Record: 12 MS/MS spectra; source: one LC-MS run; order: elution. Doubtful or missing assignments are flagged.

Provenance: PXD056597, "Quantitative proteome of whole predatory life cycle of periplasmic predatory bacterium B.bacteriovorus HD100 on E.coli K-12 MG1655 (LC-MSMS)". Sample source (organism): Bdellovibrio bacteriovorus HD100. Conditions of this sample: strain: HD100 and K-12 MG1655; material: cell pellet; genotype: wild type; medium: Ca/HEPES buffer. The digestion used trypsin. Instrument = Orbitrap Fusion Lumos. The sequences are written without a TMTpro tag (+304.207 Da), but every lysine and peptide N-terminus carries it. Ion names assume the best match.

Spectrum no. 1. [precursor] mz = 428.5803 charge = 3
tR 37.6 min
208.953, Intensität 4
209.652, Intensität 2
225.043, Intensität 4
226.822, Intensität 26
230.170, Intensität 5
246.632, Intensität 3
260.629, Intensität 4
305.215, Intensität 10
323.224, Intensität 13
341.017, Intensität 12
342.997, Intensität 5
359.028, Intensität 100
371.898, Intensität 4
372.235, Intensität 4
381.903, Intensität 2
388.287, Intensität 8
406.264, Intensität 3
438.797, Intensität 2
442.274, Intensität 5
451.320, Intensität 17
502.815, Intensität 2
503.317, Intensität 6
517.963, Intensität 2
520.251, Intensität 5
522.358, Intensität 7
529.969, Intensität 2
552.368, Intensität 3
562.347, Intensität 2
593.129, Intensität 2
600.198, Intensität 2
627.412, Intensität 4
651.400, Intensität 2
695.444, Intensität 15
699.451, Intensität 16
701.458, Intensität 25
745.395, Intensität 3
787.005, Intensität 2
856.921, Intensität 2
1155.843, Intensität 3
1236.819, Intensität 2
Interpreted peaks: nothing assigned
Candidates, best first: unknown

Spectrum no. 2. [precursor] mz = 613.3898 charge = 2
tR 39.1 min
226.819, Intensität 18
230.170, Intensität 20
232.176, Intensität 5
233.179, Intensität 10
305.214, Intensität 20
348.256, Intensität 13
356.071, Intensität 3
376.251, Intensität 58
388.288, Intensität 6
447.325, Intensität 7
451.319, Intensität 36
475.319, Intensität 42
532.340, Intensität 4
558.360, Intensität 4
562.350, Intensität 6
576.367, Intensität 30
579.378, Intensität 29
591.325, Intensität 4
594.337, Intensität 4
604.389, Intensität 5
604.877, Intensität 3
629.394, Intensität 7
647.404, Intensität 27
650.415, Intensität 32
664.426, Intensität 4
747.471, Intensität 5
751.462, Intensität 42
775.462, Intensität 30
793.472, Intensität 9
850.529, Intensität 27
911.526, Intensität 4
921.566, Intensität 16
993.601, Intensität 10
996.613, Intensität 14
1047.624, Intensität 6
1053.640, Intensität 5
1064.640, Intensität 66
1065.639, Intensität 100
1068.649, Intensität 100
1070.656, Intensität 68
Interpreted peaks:
- tag ion, 305.214
- a1, 348.256
- b1, 376.251
- a2, 447.325
- y1, 451.319
- b2, 475.319
- b3-H2O, 558.360
- y3-NH3, 562.350
- b3, 576.367
- y3, 579.378
- precursor-H2O^2, 604.389
- precursor-NH3^2, 604.877
- b4-H2O, 629.394
- b4, 647.404
- y4, 650.415
- a6, 747.471
- y5, 751.462
- b6, 775.462
- y6, 850.529
Candidates, best first:
1. AVTAAGK (0.85)
PTMs: only the fixed ones
Order not fixed by the main ion series: A5-G6

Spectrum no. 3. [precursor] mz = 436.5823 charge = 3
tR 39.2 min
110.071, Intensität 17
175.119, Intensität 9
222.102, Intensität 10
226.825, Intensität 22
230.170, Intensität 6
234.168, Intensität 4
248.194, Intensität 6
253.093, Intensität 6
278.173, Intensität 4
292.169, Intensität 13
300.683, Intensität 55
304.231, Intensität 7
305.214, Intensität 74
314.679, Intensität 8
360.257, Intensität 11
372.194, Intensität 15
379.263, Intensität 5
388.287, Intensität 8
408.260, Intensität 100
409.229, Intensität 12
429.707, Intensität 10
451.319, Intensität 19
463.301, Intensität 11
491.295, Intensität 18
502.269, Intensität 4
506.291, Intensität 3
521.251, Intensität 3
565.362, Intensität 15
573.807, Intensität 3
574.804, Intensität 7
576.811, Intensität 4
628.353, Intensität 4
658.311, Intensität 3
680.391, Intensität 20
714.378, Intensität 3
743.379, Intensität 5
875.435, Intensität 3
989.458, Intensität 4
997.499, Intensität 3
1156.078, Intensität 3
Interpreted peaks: nothing assigned
Candidates, best first: unidentified

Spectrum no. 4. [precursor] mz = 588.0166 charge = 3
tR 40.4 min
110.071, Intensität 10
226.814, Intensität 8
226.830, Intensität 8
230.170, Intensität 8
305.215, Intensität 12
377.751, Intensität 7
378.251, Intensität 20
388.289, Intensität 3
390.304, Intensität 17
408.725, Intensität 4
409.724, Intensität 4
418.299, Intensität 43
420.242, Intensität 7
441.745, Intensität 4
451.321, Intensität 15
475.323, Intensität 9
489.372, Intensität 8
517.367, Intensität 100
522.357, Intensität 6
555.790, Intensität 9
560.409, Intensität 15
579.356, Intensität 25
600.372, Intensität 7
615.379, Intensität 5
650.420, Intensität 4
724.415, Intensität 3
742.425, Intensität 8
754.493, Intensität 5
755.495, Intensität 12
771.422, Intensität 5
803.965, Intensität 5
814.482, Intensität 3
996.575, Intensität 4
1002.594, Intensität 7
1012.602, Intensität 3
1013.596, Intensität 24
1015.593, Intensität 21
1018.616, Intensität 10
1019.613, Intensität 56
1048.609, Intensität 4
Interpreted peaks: nothing assigned
Candidates, best first: no peptide assigned

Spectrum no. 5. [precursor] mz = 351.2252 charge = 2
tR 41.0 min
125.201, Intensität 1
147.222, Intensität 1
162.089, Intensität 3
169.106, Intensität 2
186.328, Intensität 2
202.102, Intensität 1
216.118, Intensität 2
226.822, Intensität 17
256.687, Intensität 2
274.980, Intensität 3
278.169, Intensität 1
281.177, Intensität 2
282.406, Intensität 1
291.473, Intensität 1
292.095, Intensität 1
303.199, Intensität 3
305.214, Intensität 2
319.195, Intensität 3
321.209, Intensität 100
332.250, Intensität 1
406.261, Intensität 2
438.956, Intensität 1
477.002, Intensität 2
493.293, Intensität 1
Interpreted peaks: nothing assigned
Candidates, best first: unidentified

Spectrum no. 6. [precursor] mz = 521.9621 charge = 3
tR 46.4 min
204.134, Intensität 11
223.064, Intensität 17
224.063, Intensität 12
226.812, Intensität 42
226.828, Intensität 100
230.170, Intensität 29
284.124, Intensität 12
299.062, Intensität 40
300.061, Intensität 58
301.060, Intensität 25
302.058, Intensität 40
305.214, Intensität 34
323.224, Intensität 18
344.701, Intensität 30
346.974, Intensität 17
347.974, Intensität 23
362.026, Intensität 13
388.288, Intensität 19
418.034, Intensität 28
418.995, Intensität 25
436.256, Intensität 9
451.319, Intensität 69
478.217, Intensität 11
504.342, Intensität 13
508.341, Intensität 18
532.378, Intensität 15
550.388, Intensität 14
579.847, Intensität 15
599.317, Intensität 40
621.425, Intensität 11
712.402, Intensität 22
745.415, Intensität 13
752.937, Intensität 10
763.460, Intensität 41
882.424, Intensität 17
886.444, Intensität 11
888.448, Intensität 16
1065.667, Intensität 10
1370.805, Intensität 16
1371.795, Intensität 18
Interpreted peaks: nothing assigned
Candidates, best first: unidentified

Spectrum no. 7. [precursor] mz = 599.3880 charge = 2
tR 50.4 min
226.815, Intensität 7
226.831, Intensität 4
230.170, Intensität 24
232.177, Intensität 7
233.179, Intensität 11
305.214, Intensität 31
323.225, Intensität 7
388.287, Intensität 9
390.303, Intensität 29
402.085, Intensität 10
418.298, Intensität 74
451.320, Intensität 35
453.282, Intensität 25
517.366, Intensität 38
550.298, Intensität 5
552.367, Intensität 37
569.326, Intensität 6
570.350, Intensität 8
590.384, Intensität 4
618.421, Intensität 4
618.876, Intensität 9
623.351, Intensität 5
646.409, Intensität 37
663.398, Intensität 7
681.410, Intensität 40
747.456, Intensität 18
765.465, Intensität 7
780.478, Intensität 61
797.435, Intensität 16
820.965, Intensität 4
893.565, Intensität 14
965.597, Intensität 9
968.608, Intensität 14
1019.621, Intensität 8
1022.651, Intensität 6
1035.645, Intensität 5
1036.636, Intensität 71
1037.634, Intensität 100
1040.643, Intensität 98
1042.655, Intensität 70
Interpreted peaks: nothing assigned
Candidates, best first: unassigned

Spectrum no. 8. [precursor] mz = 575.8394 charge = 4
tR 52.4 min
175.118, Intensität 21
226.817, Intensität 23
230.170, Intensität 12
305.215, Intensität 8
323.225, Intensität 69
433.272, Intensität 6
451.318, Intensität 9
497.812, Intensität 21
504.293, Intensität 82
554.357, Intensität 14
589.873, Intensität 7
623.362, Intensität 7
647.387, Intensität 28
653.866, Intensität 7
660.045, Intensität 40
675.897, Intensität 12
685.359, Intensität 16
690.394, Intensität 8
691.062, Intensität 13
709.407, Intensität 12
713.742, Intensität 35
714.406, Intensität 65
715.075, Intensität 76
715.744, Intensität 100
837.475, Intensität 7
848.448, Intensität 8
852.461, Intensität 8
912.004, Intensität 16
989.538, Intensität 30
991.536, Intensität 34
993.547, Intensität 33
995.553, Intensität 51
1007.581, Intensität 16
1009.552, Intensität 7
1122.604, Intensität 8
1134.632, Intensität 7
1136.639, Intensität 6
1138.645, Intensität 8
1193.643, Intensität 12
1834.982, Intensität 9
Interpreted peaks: nothing assigned
Candidates, best first: unassigned

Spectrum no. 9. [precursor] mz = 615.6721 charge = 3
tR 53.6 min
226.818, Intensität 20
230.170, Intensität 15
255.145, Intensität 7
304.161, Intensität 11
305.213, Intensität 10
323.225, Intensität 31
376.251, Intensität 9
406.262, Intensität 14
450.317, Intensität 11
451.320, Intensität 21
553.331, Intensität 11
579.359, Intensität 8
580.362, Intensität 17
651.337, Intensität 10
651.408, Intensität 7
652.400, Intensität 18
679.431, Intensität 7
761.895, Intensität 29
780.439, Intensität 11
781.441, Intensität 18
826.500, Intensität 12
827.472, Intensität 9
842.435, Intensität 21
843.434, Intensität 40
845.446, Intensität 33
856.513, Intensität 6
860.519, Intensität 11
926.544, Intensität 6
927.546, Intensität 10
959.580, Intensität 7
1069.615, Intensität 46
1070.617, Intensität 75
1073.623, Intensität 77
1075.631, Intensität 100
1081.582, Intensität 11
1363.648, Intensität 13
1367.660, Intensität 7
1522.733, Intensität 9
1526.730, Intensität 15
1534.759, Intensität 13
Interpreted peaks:
- tag ion, 305.213
- b1, 406.262
- y1, 451.320
- y2, 580.362
- y4, 780.439
Candidates, best first:
1. TRGVMSEAEEK (0.75)

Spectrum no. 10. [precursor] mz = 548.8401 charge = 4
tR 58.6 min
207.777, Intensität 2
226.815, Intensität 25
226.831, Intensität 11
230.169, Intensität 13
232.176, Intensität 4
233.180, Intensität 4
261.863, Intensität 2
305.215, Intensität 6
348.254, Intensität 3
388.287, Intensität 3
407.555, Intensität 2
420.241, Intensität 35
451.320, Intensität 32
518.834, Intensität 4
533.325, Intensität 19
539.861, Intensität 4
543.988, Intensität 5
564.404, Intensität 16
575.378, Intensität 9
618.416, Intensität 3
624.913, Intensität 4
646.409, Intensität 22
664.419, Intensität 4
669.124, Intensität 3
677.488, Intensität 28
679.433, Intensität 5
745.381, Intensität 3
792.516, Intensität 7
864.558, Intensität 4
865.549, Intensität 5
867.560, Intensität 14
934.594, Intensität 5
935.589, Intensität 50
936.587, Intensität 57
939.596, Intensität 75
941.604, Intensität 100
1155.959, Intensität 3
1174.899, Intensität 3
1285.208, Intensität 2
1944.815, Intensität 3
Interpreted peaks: nothing assigned
Candidates, best first: no reliable match

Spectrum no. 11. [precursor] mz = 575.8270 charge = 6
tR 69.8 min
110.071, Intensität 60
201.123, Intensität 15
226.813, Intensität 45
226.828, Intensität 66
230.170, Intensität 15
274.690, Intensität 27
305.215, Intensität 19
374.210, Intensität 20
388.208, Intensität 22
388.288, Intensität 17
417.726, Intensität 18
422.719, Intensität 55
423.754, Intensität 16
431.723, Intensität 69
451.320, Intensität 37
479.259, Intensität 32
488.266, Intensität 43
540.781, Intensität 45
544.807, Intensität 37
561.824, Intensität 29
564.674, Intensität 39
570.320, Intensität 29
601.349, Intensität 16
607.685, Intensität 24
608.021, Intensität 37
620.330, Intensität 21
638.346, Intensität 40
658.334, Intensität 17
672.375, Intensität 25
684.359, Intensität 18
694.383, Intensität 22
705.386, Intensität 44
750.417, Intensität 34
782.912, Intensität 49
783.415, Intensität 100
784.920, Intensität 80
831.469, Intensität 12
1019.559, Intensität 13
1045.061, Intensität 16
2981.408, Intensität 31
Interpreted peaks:
- H immonium, 110.071
- internal SL, 201.123
- tag ion, 305.215
- b4^2, 388.208
- b5-H2O^2, 422.719
- b5^2, 431.723
- b6-H2O^2, 479.259
- b6^2, 488.266
- b7^2, 544.807
- y7^2, 561.824
- y9^3, 564.674
- b8^2, 601.349
- y10^3, 607.685
- y10^3 M+1, 608.021
- b3, 638.346
- b10^2, 694.383
- y14^3, 750.417
Candidates, best first:
1. MTTHSLLIADELEHKDEASLKR (0.90)
PTMs: only the fixed ones
Protein's organism: Bdellovibrio bacteriovorus
Order not fixed by the main ion series: M1-T3, A9-D10, E11-L12, H14-K15, D16-R22

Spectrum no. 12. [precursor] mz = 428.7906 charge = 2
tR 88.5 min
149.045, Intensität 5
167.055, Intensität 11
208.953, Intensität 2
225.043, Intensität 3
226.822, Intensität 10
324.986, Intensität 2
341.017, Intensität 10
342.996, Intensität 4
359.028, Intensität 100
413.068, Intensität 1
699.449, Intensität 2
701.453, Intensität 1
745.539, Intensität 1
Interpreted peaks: nothing assigned
Candidates, best first: unknown